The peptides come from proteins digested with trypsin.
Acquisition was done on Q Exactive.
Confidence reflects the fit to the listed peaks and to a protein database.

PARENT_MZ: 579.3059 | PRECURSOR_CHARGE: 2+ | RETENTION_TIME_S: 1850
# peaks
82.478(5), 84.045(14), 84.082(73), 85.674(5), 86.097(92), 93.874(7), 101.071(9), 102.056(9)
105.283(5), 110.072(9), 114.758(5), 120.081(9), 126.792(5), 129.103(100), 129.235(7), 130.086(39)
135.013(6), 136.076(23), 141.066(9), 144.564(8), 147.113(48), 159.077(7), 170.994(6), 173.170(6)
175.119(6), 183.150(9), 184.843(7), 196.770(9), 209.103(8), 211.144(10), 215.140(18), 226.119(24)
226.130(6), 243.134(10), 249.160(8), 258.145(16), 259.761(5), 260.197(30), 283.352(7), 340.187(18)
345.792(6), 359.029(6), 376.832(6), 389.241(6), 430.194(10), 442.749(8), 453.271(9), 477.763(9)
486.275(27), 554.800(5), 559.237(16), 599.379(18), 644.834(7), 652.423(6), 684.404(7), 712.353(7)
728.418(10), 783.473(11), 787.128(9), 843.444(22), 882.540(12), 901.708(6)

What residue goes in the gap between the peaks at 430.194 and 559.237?
The residue mass of glutamate (E) is 129.043, which matches the gap of 129.043.

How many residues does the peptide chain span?
10 amino acid residues.

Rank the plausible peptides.
ADKDEPLELK
Match probability: 99%
Alternative assignments: none in contention

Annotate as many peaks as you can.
{"147.113": "y1", "260.197": "y2", "389.241": "y3", "599.379": "y5", "728.418": "y6", "843.444": "y7", "486.275": "y8(2+)", "430.194": "b4", "559.237": "b5", "129.103": "y1-18", "130.086": "y1-17", "477.763": "y8-17(2+)", "159.077": "a2", "340.187": "internal-EPL", "453.271": "internal-PLEL", "84.045": "E-18 immonium", "84.082": "K-17 immonium", "86.097": "L/I immonium", "102.056": "E immonium"}